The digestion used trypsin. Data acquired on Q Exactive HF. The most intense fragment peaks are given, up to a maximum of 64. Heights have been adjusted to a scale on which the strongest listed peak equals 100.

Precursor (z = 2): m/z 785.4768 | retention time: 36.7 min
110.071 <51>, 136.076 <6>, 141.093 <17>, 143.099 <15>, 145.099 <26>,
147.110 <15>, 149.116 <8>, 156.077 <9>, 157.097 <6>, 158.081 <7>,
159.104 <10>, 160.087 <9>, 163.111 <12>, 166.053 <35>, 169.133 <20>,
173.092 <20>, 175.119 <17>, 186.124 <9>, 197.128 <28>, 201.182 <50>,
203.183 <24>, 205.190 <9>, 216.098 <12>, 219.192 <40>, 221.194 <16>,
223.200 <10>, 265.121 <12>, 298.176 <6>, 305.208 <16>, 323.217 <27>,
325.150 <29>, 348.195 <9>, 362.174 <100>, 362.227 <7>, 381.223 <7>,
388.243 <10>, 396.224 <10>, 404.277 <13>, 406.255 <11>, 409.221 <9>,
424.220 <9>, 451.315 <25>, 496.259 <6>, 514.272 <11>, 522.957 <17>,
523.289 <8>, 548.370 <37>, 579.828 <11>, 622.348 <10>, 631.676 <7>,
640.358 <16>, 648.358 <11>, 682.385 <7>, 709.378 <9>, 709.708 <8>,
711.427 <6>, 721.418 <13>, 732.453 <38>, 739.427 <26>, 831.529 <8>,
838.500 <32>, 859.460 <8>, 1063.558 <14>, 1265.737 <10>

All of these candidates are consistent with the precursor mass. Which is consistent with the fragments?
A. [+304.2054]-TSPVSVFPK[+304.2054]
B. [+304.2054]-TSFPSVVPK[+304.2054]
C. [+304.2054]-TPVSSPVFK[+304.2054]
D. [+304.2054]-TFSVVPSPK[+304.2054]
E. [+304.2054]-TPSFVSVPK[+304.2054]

D

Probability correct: 99%
Ions assigned:
406.255: b1
451.315: y1
548.370: y2
622.348: b3-H2O
640.358: b3
711.427: a4
721.418: b4-H2O
732.453: y4
739.427: b4
831.529: y5
838.500: b5